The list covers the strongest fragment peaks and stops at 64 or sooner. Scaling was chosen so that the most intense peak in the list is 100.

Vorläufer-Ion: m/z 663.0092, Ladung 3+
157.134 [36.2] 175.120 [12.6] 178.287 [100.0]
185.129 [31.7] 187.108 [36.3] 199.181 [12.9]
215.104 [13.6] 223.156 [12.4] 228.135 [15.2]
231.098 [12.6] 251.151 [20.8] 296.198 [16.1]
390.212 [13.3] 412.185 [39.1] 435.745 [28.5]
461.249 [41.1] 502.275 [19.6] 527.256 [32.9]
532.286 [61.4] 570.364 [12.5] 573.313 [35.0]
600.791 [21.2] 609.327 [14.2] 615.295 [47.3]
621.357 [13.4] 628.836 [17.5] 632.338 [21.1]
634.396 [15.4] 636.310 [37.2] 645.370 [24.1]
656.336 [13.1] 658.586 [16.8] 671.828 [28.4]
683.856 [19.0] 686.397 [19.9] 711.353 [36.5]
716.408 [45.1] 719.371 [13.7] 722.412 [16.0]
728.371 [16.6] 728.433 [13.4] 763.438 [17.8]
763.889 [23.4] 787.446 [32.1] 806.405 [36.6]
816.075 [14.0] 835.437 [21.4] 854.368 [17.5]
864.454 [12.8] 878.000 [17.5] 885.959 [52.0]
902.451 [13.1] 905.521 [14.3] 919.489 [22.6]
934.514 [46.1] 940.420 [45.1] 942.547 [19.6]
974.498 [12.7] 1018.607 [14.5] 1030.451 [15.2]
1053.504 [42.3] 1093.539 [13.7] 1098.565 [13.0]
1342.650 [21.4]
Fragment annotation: y1 +R 175.120, y3 +TN 390.212, y4 +A 461.249, y5 +A 532.286, y6 +I 645.370, y7 +A 716.408, y8 +A 787.446, y9 +F 934.514, b6 711.353, b8 +DN 940.420, b9 +I 1053.504, b9^2 527.256, b10^2 +F 600.791, b11^2 +A 636.310, b12 +A 1342.650, b12^2 671.828, b13^2 +I 728.371, b14^2 +A 763.889, y16-17^2 835.437, b13-18^2 719.371
Candidates, best first:
1) HYPLEADNIFAAIAATNR: 99%
Modifications: none
Chemical formula: C89H135N25O27
Monoisotopic mass: 1985.9959 Da
Error: +5.0 ppm
Share of listed intensity explained: 39%
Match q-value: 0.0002
Source protein: Amidophosphoribosyltransferase (purF, P0AG16)
Protein positions: 145-162
Measured neutral mass: 1986.006 Da
Order not fixed by the main ion series: H1-A6, D7-N8, T16-N17

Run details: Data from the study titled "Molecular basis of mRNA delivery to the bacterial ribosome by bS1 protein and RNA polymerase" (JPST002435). The material is from Escherichia coli. Sample conditions: fraction: peptide SEC fraction 8. The proteins were cleaved with trypsin. MS/MS on Orbitrap Fusion Lumos, fragmentation by HCD.